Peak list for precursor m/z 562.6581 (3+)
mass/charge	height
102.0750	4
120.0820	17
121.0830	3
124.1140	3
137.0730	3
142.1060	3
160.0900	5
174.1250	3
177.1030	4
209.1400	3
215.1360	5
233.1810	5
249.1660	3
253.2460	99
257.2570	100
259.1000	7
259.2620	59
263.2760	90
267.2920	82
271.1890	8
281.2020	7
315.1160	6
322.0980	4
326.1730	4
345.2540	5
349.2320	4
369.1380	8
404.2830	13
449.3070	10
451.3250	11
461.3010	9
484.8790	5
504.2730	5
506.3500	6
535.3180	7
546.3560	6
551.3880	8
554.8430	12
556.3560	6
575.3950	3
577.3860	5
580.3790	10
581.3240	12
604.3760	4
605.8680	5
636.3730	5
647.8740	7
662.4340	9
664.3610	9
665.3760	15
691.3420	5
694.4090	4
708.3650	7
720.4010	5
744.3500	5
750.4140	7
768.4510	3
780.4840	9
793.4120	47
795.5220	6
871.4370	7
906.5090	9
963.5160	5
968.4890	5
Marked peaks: 451.3250 y1 +K[TMTpro] | 780.4840 y4 +TVE | 404.2830 b1 +[TMTpro]-V | 535.3180 b2 +M | 664.3610 b3 +E | 793.4120 b4 +E | 906.5090 b5 +I | 636.3730 a3
Possible identities: {"[TMTpro]-VMEEITVEK[TMTpro]": 0.90}
Intensity explained: 13% | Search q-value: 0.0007 | Taxon: Cricetulus griseus | Observed mass: 1684.952 Da

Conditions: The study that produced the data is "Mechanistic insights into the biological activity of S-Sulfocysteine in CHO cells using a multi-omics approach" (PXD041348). Species: Cricetulus griseus. Conditions of this sample: run type: fraction series; strain: CHO-K1 GS; material: cells; extract: tryptic peptides, high pH reversed-phase fraction; fraction: fraction 2. Enzyme used for proteolysis: trypsin. The mass spectrometer used for acquisition was timsTOF Pro.